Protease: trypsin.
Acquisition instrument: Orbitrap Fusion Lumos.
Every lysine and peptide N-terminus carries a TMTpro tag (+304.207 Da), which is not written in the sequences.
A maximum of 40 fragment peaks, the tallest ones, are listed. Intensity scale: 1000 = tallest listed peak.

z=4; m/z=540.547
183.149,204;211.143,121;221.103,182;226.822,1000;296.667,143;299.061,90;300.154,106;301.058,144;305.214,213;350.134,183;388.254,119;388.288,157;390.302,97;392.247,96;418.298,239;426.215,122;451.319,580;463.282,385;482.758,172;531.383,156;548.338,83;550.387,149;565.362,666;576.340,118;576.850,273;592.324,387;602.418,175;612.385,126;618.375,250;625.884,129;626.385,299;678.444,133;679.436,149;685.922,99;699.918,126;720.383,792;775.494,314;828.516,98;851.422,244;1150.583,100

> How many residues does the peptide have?
Length: 14 residues.

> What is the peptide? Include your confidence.
SAEQMLADYAPLNK
Confidence in the match: confident, 99%
Also possible: nothing close

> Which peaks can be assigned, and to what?
183.149 = internal PL-CO | 211.143 = internal PL | 300.154 = internal LAD | 305.214 = cleaved tag | 350.134 = internal ADY | 388.254 = y4^2 | 392.247 = b1 | 451.319 = y1 | 463.282 = b2 | 548.338 = y2-NH3 | 565.362 = y2 | 592.324 = b3 | 678.444 = y3 | 720.383 = b4 | 775.494 = y4 | 851.422 = b5 | 1150.583 = b8

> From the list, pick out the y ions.
y1, y2, y3 and y4.